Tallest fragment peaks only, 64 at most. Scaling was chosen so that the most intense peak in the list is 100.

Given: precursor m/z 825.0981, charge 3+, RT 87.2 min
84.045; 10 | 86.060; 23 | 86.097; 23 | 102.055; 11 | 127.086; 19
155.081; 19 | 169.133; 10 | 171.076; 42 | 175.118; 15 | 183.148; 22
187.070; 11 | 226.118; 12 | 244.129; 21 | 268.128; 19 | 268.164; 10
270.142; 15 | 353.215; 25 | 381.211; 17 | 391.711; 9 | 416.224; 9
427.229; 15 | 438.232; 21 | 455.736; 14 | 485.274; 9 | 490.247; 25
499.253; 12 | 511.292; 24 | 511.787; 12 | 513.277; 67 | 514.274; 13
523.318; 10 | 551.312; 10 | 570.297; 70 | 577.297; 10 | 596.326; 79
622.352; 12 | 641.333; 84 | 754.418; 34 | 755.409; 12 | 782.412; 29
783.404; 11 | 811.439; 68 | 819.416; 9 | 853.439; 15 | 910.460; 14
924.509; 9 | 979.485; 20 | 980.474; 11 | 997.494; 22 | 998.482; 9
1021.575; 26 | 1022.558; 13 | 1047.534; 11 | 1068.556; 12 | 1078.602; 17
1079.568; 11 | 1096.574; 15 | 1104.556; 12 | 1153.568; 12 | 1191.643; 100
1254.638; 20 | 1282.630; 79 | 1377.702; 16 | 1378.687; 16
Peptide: GERGLP[Oxidation]GVAGSVGEP[Oxidation]GPLGIAGPP[Oxidation]GAR (moderate)
Observed mass: 2472.272 Da
Identified fragments:
84.045: Imm-E-H2O
86.097: Imm-L/I
102.055: Imm-E
127.086: internal GP-CO
155.081: internal GP
171.076: internal P[Oxidation]G
175.118: y1
187.070: b2
226.118: internal AGP
244.129: internal GSV
268.128: internal P[Oxidation]GP
268.164: internal GPL
270.142: internal P[Oxidation]GV
381.211: internal P[Oxidation]GPL
391.711: b8^2
416.224: y4
427.229: b9^2
438.232: internal P[Oxidation]GPLG
455.736: b10^2
490.247: b11-H2O^2
499.253: b11^2
511.292: y11^2
513.277: b5
551.312: internal P[Oxidation]GPLGI
570.297: y6
577.297: b13^2
596.326: y13^2
641.333: y7
754.418: y8
782.412: b8
811.439: y9
819.416: prec-NH3^3
853.439: b9
910.460: b10
924.509: y10
979.485: b11-H2O
980.474: b11-NH3
997.494: b11
1021.575: y11
1078.602: y12
1096.574: b12
1191.643: y13
1254.638: a14
1282.630: b14
1377.702: y15

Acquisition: Sample conditions: material: bone. Proteolysis was carried out with trypsin. Acquired on Q Exactive Plus.